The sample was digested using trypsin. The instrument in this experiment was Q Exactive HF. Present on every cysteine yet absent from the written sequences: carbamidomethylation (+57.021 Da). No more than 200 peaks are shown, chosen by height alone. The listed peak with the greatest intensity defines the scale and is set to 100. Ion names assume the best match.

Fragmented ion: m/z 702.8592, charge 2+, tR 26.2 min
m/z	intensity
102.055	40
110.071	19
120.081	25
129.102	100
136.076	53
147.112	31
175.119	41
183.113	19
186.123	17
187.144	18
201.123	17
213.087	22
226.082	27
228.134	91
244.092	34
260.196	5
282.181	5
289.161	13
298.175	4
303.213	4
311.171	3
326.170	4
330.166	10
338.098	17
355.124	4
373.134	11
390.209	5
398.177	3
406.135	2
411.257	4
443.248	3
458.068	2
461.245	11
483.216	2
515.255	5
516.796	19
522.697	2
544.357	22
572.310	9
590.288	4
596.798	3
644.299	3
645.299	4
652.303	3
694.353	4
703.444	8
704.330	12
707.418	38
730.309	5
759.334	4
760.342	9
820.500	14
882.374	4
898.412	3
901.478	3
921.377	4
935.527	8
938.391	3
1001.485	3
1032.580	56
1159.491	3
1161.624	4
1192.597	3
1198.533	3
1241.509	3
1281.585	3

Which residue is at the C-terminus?
R = arginine.

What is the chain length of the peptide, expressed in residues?
It has 12 residues.

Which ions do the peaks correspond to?
175.12	y1
303.21	y2
544.36	y5
707.42	y6
820.50	y7
935.53	y8
1032.58	y9
516.80	y9(2+)
1161.62	y10
244.09	b2
373.13	b3
572.31	y10-H2O(2+)
226.08	b2-H2O
355.12	b3-H2O
102.06	a1
213.09	internal-PD
326.17	internal-PDI
136.08	imm Y

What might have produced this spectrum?
ENEPDIYGAIKR
Conf.: confident, 99%

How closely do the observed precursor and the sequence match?
Computed m/z 702.8595, giving -0.5 ppm error.

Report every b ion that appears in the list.
b2 and b3.